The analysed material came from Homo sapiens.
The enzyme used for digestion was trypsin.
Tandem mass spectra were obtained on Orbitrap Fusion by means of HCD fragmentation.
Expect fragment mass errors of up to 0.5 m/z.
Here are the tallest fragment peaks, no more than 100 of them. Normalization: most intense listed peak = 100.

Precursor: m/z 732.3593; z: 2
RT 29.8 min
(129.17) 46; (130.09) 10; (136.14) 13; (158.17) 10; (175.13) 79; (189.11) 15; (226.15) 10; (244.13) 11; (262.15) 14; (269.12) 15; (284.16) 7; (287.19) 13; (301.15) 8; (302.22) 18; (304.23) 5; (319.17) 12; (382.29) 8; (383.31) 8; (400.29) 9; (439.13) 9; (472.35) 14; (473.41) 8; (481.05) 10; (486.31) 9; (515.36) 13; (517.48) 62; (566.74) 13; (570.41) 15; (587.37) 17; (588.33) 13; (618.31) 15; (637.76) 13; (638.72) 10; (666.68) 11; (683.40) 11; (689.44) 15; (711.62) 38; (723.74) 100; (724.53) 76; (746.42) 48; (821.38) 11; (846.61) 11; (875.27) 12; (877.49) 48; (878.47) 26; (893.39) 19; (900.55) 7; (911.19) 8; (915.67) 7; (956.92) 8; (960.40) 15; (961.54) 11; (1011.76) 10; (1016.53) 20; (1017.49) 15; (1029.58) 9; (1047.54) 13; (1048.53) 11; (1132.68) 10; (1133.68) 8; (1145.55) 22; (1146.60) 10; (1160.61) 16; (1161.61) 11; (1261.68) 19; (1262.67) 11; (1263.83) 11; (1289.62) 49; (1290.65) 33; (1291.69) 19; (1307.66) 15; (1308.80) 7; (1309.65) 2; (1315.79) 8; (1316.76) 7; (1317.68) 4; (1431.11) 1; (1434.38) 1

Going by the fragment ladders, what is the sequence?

The precursor at m/z 732.3593, charge 2+, has a neutral mass of 1462.704 Da.

y series from the C-terminal end, starting value H2O + H+ (19.018):
y1 175.13: +156.11 = R
y2 304.23: +129.10 = E
y? 618.31: +314.08 = a gap that could be K/Q + W
y? 689.44: +71.13 = A
y? 746.42: +56.98 = G
y? 877.49: +131.07 = M
Last y ion to MH+: 586.22 = a gap, not read here

b ladder from the N-terminus, baseline proton = 1.007:
b2 189.11: +188.10 = a gap that could be G + M, or S + T
b3 302.22: +113.11 = L/I
b5 587.37: +285.15 = a gap that could be E + R, or V + W
b? 960.40: +373.03 = a gap, not read here
b? 1047.54: +87.14 = S
b? 1160.61: +113.07 = L/I
b? 1289.62: +129.01 = E
Going from the last b ion to the whole peptide (MH+ minus water): 156.08 = R

Between the cleavages of b 960.40 and y 618.31, by the precursor mass: 113.99 = N

These steps get as far as [188.10]L[285.15]MGANSLER, leaving the gaps open. L is written for L/I.

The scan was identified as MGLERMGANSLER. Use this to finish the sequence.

188.10 Da is MG, whose residues add up to 188.062.
285.15 Da is ER, whose residues add up to 285.144.
Peptide mass: 1462.702 Da (calculated).

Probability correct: 99%
Fragment matches: 158.17: y1-NH3 | 175.13: y1 | 189.11: b2 | 284.16: b3-H2O | 287.19: y2-NH3 | 302.22: b3 | 304.23: y2 | 400.29: y3-NH3 | 486.31: y4-H2O | 517.48: y9++ | 570.41: b5-NH3 | 587.37: b5 | 618.31: y5 | 689.44: y6 | 723.74: parent-H2O++ | 746.42: y7 | 877.49: y8 | 878.47: y8 13C | 960.40: b9 | 961.54: b9 13C | 1016.53: y9-NH3 | 1017.49: y9-NH3 13C | 1029.58: b10-H2O | 1047.54: b10 | 1145.55: y10-NH3 | 1146.60: y10-NH3 13C | 1160.61: b11 | 1161.61: b11 13C | 1261.68: a12 | 1289.62: b12 | 1290.65: b12 13C | 1315.79: y12-NH3 | 1316.76: y12-NH3 13C